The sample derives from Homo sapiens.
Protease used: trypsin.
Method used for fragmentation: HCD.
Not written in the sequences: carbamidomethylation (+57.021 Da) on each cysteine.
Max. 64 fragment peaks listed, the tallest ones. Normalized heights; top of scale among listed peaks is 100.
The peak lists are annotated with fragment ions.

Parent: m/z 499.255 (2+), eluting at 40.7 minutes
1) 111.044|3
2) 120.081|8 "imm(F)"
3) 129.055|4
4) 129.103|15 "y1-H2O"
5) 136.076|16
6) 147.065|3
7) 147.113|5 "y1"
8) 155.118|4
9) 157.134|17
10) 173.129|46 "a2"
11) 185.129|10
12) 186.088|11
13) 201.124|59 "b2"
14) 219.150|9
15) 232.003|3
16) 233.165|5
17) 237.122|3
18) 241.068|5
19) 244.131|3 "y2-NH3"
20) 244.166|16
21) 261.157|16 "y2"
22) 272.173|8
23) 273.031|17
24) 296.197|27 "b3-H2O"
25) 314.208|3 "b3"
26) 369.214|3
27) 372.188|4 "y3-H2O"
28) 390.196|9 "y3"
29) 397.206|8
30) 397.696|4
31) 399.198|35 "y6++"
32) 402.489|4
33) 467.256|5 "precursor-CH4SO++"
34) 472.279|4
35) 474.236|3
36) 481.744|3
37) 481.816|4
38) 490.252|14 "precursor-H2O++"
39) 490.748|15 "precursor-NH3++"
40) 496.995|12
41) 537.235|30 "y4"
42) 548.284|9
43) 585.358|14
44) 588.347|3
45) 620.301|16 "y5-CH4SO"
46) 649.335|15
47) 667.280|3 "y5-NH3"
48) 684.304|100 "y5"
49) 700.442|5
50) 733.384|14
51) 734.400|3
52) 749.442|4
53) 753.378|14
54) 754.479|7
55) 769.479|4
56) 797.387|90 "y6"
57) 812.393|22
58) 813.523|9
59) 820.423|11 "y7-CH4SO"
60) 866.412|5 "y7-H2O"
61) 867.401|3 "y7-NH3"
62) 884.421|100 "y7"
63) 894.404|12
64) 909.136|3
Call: LSIFM[Oxidation]ENK, 99%
Mods: oxidation on M5
Formula: C44H72N10O14S
Bonds covered: 7 of 7
Protein match: Kinesin-associated protein 3 (KIFAP3, Q92845)
Position in protein: 330-337
Order taken from the database: none